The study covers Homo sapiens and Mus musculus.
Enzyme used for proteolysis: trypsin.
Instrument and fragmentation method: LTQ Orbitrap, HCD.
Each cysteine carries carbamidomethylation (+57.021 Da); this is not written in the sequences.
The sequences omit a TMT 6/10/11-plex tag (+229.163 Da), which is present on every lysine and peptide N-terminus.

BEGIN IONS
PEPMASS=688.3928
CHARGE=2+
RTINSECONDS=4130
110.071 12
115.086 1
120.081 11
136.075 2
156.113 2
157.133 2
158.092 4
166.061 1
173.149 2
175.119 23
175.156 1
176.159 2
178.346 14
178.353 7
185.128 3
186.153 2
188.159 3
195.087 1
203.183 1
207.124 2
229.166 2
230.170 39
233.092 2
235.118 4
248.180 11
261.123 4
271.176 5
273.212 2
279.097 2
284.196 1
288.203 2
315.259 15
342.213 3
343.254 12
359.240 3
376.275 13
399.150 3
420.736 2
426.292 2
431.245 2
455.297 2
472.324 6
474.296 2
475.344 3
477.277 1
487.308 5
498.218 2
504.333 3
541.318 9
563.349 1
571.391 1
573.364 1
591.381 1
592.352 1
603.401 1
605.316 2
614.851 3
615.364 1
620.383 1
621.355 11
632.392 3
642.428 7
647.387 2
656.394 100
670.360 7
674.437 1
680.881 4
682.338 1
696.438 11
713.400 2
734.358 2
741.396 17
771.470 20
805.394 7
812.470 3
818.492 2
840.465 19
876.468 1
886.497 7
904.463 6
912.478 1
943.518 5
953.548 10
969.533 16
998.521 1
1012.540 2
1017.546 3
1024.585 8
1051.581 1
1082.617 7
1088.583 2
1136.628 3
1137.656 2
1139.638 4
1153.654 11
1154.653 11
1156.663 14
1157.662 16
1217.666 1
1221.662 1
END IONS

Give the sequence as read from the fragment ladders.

With a charge of 2+, the precursor at m/z 688.3928 amounts to 1374.771 Da as a neutral molecule.

y ladder (C-terminus first), start = water + proton (19.018):
y1 175.119: +156.101 = R
y2 288.203: +113.084 = L/I
y3 359.240: +71.037 = A
y4 472.324: +113.084 = L/I
y5 571.391: +99.067 = V
y6 642.428: +71.037 = A
y7 771.470: +129.042 = E
y8 886.497: +115.027 = D
End of the y ladder to MH+: 489.28 = a mass that would fit L/I + M(+15.99), or P + Y, after taking off the terminal +229.16

b ions read from the N-terminal end; the starting point is a proton (1.007):
b1 343.254: +342.247 = L/I with the terminal +229.16
b3 605.316: +262.062 = a mass that would fit D + M(+15.99), or M + M
b4 734.358: +129.042 = E
b5 805.394: +71.036 = A
b6 904.463: +99.069 = V
b7 1017.546: +113.083 = L/I
b8 1088.583: +71.037 = A
Last b ion to whole peptide (MH+, less water): 269.18 = a mass that would fit L/I + R

b 343.254 plus y 886.497 differs from the neutral mass plus two protons by 147.03 = M(+15.99)

Assigned peptide LM(+15.99)DEAVLALR, theoretical mass 1374.774 Da. The masses do not tell L from I, so that choice is not read from the ladders.

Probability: 99%
Assigned peaks: y1-NH3 at 158.09; y1 at 175.12; whole tag at 230.17; y2-NH3 at 271.18; int(AVL) at 284.20; y2 at 288.20; a1 at 315.26; y3-NH3 at 342.21; b1 at 343.25; y3 at 359.24; b2-CH4SO at 426.29; y4-NH3 at 455.30; y4 at 472.32; b3-CH4SO at 541.32; y5 at 571.39; b3 at 605.32; y6 at 642.43; p-CH4SO²⁺ at 656.39; b4-CH4SO at 670.36; b4 at 734.36; b5-CH4SO at 741.40; y7 at 771.47; b5 at 805.39; b6-CH4SO at 840.47; a6 at 876.47; y8 at 886.50; b6 at 904.46; b7-CH4SO at 953.55; y9-CH4SO at 969.53; b7 at 1017.55; b8-CH4SO at 1024.59; b8 at 1088.58